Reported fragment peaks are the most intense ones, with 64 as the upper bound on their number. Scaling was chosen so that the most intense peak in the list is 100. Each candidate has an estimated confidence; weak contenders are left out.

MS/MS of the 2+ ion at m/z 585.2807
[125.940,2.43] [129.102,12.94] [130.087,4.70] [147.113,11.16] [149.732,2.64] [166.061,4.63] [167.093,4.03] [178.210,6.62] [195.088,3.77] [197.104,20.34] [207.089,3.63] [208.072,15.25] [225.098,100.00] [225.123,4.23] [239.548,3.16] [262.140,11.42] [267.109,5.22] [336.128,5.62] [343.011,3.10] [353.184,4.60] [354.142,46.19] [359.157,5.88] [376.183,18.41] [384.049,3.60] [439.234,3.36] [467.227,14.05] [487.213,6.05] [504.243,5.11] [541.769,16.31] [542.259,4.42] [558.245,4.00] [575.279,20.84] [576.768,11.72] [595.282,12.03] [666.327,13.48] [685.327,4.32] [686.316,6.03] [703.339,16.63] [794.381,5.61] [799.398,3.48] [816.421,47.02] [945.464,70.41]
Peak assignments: 147.113 [y1 +K], 262.140 [y2 +D], 376.183 [y3 +N], 504.243 [y4 +Q], 575.279 [y5 +A], 703.339 [y6 +Q], 816.421 [y7 +L], 945.464 [y8 +E], 541.769 [y9^2 +H], 225.098 [b2 +SH], 354.142 [b3 +E], 467.227 [b4 +L], 595.282 [b5 +Q], 666.327 [b6 +A], 794.381 [b7 +Q], 129.102 [y1-18], 130.087 [y1-17], 359.157 [y3-17], 487.213 [y4-17], 685.327 [y6-18], 686.316 [y6-17], 799.398 [y7-17], 207.089 [b2-18], 336.128 [b3-18], 197.104 [a2], 439.234 [a4], 576.768 [precursor-17^2], 267.109 [internal HE]
Putative peptide: SHELQAQNDK
Match confidence: secure, 99%
Mods: none | Elemental formula: C47H76N16O19 | Intensity explained: 88% | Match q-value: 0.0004

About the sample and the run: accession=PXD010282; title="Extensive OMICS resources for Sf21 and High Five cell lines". The study's record names Spodoptera frugiperda and Trichoplusia ni. The sample: strain: High Five; material: cells; extract: tryptic peptides, high pH reversed-phase prefractionated; method: MaxQuant Andromeda peak list, HCD FTMS. The protease used was trypsin. Where isotope peaks gave a fragment's charge, it was converted to its singly charged m/z.